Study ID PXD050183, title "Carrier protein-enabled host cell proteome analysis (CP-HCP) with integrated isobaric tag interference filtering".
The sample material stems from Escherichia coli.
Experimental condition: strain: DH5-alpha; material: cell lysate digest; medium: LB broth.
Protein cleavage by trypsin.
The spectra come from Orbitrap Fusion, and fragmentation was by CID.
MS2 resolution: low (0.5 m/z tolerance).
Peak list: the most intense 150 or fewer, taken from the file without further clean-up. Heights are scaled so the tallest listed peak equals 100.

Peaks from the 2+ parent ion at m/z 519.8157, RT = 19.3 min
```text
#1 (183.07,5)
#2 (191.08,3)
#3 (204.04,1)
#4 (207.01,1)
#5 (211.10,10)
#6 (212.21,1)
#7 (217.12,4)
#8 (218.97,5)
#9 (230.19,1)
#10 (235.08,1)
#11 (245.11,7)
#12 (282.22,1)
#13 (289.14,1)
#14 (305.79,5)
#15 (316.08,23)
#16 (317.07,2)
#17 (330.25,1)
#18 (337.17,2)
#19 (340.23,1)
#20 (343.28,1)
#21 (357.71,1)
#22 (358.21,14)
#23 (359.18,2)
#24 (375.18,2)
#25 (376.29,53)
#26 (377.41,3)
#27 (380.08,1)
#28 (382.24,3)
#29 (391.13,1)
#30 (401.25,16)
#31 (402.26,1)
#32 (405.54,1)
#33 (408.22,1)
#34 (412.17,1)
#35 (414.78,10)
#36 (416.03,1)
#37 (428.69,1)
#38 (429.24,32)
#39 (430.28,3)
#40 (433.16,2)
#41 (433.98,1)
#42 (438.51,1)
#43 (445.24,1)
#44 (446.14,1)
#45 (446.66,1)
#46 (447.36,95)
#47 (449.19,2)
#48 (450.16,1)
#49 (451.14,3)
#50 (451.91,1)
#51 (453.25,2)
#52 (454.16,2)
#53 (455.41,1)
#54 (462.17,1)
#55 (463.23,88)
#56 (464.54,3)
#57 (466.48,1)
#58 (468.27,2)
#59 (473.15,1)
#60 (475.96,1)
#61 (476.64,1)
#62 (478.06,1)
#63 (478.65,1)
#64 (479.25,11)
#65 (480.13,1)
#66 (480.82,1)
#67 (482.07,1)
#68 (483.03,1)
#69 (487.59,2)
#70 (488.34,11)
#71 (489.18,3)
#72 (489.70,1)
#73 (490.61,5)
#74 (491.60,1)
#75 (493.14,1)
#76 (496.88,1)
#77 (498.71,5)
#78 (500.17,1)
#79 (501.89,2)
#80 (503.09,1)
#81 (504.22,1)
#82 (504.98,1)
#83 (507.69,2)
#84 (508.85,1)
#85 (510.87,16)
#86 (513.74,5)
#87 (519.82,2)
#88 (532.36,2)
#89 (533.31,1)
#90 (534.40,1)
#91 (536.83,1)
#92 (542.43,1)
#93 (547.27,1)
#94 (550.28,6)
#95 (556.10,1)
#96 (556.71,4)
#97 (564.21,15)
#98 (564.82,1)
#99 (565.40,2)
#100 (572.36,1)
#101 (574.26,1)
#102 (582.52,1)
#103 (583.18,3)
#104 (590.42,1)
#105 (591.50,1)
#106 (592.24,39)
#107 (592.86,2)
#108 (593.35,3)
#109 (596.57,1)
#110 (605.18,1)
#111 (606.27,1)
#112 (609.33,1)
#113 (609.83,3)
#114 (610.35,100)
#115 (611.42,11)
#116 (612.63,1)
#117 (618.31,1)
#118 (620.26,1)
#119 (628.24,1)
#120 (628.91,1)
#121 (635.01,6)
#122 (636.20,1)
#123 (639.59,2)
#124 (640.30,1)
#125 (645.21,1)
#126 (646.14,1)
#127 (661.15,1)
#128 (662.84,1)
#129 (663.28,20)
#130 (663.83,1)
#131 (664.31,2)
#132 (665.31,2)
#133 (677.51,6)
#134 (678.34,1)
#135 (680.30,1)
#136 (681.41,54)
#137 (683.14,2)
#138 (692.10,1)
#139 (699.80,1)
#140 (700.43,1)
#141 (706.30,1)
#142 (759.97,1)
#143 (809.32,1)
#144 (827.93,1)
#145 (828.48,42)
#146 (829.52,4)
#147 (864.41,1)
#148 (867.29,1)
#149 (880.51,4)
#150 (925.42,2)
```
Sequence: LPFAYAK[+229.1629], 0.99
Precursor error: +5.4 ppm
Share of listed intensity explained: 71%
From protein: Formate acetyltransferase 1 (pflB, P09373)
Protein positions: 655-661
Ions assigned: 183.07 [a2]; 211.10 [b2]; 358.21 [b3]; 359.18 [b3 iso1]; 376.29 [y1]; 377.41 [y1 iso1]; 401.25 [a4]; 414.78 [y5^2+]; 429.24 [b4]; 447.36 [y2]; 463.23 [y6^2+]; 510.87 [prec-H2O^2+]; 564.21 [a5]; 592.24 [b5]; 610.35 [y3]; 611.42 [y3 iso1]; 663.28 [b6]; 681.41 [y4]; 828.48 [y5]; 829.52 [y5 iso1]